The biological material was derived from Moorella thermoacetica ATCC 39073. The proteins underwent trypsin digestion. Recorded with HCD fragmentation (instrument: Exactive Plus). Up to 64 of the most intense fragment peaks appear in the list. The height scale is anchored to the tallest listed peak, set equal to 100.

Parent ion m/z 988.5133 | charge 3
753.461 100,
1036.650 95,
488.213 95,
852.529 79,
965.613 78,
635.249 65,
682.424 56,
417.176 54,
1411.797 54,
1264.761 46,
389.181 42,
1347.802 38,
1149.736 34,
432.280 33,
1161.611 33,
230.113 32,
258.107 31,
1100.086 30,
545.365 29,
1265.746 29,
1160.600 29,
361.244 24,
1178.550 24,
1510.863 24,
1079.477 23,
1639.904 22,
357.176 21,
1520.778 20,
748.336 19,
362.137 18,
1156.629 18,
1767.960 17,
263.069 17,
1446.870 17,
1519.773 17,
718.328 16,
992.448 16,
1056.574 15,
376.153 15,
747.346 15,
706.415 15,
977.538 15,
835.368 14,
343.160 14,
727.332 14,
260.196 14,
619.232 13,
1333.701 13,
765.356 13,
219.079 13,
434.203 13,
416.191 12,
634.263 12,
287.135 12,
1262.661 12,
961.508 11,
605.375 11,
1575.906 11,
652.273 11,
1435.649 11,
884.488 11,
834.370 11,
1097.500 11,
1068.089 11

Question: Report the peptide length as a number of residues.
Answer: Residue count: 28.

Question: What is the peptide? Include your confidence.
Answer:
  QTGFAM[+15.9949]LSSASVQEVM[+15.9949]DLALVAHLATLK, 0.99

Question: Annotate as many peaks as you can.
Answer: int. AM[+15.9949] = 219.079; b2 = 230.113; int. QE = 258.107; y2 = 260.196; int. M[+15.9949]D = 263.069; b3 = 287.135; int. VQE = 357.176; y3 = 361.244; int. VM[+15.9949]D = 362.137; int. EVM[+15.9949] = 376.153; b4-H2O = 416.191; b4-NH3 = 417.176; y4 = 432.280; b4 = 434.203; b5-NH3 = 488.213; y5 = 545.365; b6-H2O = 634.263; b6-NH3 = 635.249; b6 = 652.273; y6 = 682.424; b7-H2O = 747.346; b7-NH3 = 748.336; y7 = 753.461; b7 = 765.356; b8-NH3 = 835.368; y8 = 852.529; y16²⁺ = 884.488; y9 = 965.613; y18²⁺ = 977.538; b10-H2O = 992.448; y10 = 1036.650; y20²⁺ = 1056.574; y21-CH4SO²⁺ = 1068.089; b11-H2O = 1079.477; b11 = 1097.500; y21²⁺ = 1100.086; y11 = 1149.736; y22²⁺ = 1156.629; b12-H2O = 1178.550; y12 = 1264.761; y13-CH4SO = 1347.802; y13 = 1411.797; b14-H2O = 1435.649; y14-CH4SO = 1446.870; y14 = 1510.863; y15-CH4SO = 1575.906; y15 = 1639.904; y16 = 1767.960

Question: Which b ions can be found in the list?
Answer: b2, b3, b4, b6, b7 and b11.